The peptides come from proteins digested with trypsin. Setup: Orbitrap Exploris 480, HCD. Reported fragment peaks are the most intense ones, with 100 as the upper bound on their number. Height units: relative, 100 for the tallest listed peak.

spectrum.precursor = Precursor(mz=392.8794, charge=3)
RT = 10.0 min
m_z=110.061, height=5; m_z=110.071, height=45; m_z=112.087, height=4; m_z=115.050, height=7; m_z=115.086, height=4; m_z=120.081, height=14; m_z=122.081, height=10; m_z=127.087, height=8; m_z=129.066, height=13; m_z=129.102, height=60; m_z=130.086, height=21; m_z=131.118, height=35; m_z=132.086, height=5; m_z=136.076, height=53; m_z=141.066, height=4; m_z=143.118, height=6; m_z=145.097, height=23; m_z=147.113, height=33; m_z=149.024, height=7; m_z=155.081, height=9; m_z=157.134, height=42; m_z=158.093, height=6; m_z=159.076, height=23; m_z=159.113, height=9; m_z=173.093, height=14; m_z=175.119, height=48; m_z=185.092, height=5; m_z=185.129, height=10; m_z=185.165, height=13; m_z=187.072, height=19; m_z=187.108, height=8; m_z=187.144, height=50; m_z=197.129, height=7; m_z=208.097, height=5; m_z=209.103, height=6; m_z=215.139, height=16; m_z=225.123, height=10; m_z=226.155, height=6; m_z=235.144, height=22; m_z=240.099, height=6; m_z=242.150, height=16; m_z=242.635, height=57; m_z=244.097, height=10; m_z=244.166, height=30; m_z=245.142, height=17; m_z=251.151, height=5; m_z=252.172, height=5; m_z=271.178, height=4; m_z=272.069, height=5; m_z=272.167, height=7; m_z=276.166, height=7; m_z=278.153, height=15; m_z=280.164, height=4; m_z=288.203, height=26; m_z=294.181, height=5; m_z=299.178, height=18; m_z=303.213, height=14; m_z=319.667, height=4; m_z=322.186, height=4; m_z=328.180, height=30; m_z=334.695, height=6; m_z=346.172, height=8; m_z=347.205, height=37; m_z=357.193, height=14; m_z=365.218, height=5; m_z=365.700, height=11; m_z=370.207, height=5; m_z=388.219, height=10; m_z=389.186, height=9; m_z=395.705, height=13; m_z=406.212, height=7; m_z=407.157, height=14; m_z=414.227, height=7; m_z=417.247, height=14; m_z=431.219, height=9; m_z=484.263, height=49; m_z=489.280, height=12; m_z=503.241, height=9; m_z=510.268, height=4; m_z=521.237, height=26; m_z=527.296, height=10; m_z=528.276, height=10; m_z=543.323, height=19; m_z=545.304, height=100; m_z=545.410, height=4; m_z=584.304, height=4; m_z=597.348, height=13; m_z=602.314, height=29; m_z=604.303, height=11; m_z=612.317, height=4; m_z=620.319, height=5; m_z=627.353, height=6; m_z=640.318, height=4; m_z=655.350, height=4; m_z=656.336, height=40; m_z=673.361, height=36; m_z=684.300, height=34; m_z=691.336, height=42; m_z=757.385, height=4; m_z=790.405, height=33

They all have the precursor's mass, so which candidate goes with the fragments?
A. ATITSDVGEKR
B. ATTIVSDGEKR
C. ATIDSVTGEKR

ATTIVSDGEKR, labeled B. The number of matched b and y ions is 7 for A, 10 for B and 5 for C.

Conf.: 99%
Assignments:
112.087 → imm R-17
145.097 → a2
155.081 → b2-18
158.093 → y1-17
173.093 → b2
175.119 → y1
245.142 → y4(2+)
303.213 → y2
346.172 → y6(2+)
395.705 → y7(2+)
489.280 → y4
604.303 → y5
691.336 → y6
790.405 → y7